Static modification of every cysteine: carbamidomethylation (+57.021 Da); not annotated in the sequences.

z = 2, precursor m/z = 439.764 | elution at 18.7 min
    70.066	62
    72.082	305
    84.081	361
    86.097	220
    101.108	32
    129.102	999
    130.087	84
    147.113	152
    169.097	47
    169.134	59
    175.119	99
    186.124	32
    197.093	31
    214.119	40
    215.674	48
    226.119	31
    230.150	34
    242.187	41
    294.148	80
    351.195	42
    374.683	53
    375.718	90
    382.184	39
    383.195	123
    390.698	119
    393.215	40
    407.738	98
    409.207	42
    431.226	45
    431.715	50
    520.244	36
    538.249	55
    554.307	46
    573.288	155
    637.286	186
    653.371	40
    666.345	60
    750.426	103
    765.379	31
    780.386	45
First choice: KPVELHR [firm, 98%]
PTMs: none
Molecular formula: C39H67N13O10
Theoretical neutral mass: 877.5134 Da
Share of listed intensity explained: 32%
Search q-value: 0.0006
Protein: Uncharacterized protein (Esi_0134_0019, D7FJI2)
Taxon: Ectocarpus siliculosus
Neutral mass: 877.513 Da
Peak labels: 70.07 immonium P | 72.08 immonium V | 84.08 immonium K-17 | 86.10 immonium L/I | 101.11 a1 | 175.12 y1 | 375.72 y6^2 | 554.31 y4 | 653.37 y5 | 750.43 y6

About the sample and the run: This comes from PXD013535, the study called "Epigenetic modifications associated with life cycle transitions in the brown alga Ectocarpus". Taxon: Ectocarpus siliculosus. Digestion: trypsin. Tandem mass spectra were obtained on Q Exactive HF-X by means of HCD fragmentation.